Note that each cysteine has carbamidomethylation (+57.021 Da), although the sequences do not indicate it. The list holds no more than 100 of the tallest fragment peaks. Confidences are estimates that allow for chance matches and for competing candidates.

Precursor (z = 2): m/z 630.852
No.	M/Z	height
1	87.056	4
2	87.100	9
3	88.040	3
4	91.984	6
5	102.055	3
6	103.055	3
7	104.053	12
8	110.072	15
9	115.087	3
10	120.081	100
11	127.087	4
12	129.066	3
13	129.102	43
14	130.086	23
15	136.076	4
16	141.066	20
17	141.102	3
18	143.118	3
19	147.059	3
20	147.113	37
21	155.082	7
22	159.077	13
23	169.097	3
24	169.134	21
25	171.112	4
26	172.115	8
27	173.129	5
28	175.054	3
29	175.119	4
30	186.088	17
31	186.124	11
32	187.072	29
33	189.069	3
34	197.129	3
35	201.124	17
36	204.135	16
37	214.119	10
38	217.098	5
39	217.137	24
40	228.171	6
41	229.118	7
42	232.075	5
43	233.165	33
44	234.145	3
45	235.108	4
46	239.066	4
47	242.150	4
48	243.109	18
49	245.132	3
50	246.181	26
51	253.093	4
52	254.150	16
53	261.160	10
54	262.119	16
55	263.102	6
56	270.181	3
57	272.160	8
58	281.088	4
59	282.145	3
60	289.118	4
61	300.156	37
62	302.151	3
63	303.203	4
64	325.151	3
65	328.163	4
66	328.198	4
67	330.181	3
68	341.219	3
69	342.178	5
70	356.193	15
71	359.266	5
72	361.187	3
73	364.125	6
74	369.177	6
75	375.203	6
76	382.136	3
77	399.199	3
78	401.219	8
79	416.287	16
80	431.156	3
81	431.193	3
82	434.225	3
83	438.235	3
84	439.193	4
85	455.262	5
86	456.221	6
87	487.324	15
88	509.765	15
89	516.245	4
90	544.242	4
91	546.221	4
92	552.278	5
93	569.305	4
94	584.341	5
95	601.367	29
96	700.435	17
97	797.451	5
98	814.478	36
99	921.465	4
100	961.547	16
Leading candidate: ADLFNVNAGIVK
Estimated confidence: secure, 99%
Next best: none
Mods: none
Molecular formula: C57H93N15O17
Calculated monoisotopic mass: 1259.6874 Da
Cleavages seen: 10 of 11
Neutral mass: 1259.689 Da
Explained peaks: 87.056 is imm(N) | 88.040 is imm(D) | 120.081 is imm(F) | 129.066 is AG internal | 129.102 is y1-H2O | 130.086 is y1-NH3 | 143.118 is GI-CO internal | 147.113 is y1 | 159.077 is a2 | 171.112 is GI internal | 186.088 is NA internal | 186.124 is NV-CO internal | 187.072 is b2 | 201.124 is DL-CO internal | 214.119 is NV internal | 228.171 is y2-H2O | 229.118 is DL internal | 233.165 is LF-CO internal | 242.150 is AGI internal | 243.109 is NAG internal | 246.181 is y2 | 261.160 is LF internal | 262.119 is FN internal | 270.181 is GIV internal | 272.160 is a3 | 282.145 is b3-H2O | 300.156 is b3 | 328.163 is NVN internal | 341.219 is AGIV internal | 342.178 is VNAG internal | 356.193 is NAGI internal | 359.266 is y3 | 361.187 is FNV internal | 375.203 is LFN internal | 399.199 is NVNA internal | 416.287 is y4 | 487.324 is y5 | 544.242 is b5-NH3 | 584.341 is y6-NH3 | 601.367 is y6 | 700.435 is y7 | 797.451 is y8-NH3 | 814.478 is y8 | 961.547 is y9

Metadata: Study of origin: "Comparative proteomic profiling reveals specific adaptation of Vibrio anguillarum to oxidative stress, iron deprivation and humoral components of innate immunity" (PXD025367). In terms of species, the sample is from Vibrio anguillarum. The study examines how the fish pathogen Vibrio anguillarum adapts its proteome to conditions mimicking vibriosis: growth phase, oxidative stress, iron limitation and exposure to salmon serum (complement). Cell pellets and secretomes were profiled by label-free proteomics. Peptides were generated by digestion with trypsin. MS2 spectra: HCD, acquired on Q Exactive.